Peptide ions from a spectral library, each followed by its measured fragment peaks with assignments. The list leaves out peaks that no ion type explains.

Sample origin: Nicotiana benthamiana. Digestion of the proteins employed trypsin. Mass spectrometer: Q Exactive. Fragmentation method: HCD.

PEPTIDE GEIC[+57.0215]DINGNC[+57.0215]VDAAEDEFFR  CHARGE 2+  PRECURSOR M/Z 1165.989
175.119; 16 y1 / 187.070; 13 b2 / 272.158; 7 a3 / 274.122; 11 internal IC[+57.0215] / 276.064; 28 internal C[+57.0215]D / 300.155; 19 b3 / 322.187; 14 y2 / 389.149; 46 internal IC[+57.0215]D / 460.187; 7 b4 / 469.255; 16 y3 /
557.205; 11 b5-H2O / 575.212; 35 b5 / 598.298; 26 y4 / 660.304; 12 a6 / 688.294; 19 b6 / 713.325; 31 y5 / 802.335; 6 b7 / 842.364; 31 y6 / 913.406; 35 y7 / 984.440; 62 y8 /
1099.466; 71 y9 / 1198.536; 30 y10 / 1358.568; 43 y11 / 1472.621; 27 y12 / 1512.609; 11 y13-NH3 / 1529.628; 67 y13 / 1626.650; 20 y14-NH3 / 1643.675; 100 y14 / 1756.762; 17 y15 / 1854.752; 6 y16-NH3 /
1871.781; 20 y16
How sure: 0.99

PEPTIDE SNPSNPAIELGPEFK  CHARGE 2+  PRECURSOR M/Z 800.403
157.097; 9 internal PS-CO / 169.097; 5 internal PA / 185.092; 10 internal PS / 202.082; 20 b2 / 281.124; 32 b3-H2O / 294.181; 7 y2 / 299.135; 28 b3 / 368.156; 5 b4-H2O / 386.167; 5 b4 / 482.200; 5 b5-H2O /
520.279; 11 y4 / 550.807; 6 y10^2 / 577.297; 25 y5 / 690.383; 14 y6 / 699.866; 21 y13^2 / 819.424; 27 y7 / 910.433; 9 b9 / 932.507; 15 y8 / 1003.544; 12 y9 / 1100.596; 100 y10 /
1214.644; 16 y11 / 1301.665; 12 y12 / 1398.717; 14 y13
How sure: 0.99

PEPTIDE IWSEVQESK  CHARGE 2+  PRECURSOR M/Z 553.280
159.091; 18 imm. W / 228.133; 6 internal VQ / 234.144; 8 y2 / 272.175; 31 a2 / 300.170; 15 b2 / 345.176; 5 y3-H2O / 363.188; 8 y3 / 444.208; 6 internal SEVQ / 474.220; 7 y4-NH3 / 491.244; 12 y4 /
590.315; 15 y5 / 719.357; 11 y6 / 806.387; 100 y7 / 992.465; 30 y8
How sure: 0.99

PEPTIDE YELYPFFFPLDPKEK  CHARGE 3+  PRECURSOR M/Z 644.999
183.149; 11 internal PL-CO / 211.144; 9 internal PL / 217.133; 32 internal PF-CO / 226.155; 19 internal PK / 245.128; 33 internal PF / 258.144; 12 y2-H2O / 265.118; 42 a2 / 293.113; 62 b2 / 326.171; 10 internal PLD / 355.199; 9 internal PKE /
392.196; 33 internal PFF / 406.196; 28 b3 / 413.738; 27 y7^2 / 501.303; 99 y4 / 569.262; 9 b4 / 616.332; 14 y5 / 666.317; 9 b5 / 682.868; 16 y11^2 / 729.416; 11 y6 / 813.384; 12 b6 /
826.466; 100 y7 / 973.531; 27 y8 / 1120.609; 23 y9 / 1364.717; 10 y11
How sure: 0.99